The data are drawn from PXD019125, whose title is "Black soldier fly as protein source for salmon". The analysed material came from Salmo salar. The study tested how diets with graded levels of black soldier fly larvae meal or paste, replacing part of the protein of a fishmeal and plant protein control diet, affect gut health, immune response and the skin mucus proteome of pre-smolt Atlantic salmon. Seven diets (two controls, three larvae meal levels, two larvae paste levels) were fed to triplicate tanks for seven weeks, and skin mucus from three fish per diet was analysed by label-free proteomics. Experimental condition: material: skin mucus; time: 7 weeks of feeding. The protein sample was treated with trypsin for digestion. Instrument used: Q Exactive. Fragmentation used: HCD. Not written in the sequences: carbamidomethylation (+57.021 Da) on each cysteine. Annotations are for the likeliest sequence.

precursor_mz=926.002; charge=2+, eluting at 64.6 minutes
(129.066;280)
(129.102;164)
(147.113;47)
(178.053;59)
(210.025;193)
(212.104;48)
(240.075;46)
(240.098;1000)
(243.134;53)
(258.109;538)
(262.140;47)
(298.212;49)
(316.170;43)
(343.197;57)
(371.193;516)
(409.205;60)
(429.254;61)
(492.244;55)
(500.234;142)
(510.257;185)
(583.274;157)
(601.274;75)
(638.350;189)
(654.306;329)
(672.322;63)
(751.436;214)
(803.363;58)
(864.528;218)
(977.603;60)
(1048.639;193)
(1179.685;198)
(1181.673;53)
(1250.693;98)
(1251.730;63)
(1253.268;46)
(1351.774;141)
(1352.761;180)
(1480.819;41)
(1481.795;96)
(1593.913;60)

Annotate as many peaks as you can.
147.113: y(1)
262.140: y(2)
409.205: y(3)
510.257: y(4)
638.350: y(5)
751.436: y(6)
864.528: y(7)
977.603: y(8)
1048.639: y(9)
1179.685: y(10)
1351.774: y(12)
1480.819: y(13)
1593.913: y(14)
258.109: b(2)
371.193: b(3)
500.234: b(4)
601.274: b(5)
672.322: b(6)
803.363: b(7)
129.102: y(1)-H2O
492.244: y(4)-H2O
240.098: b(2)-H2O
583.274: b(5)-H2O
654.306: b(6)-H2O
343.197: a(3)
243.134: int LE
298.212: int AIL
316.170: int MAI
429.254: int MAIL

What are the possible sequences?
(+42.01)-SQLETAMAILLKTFDK
Reliability: 99%

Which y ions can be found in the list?
y1, y2, y3, y4, y5, y6, y7, y8, y9, y10, y12, y13 and y14.

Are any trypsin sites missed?
The count is 1, after K12.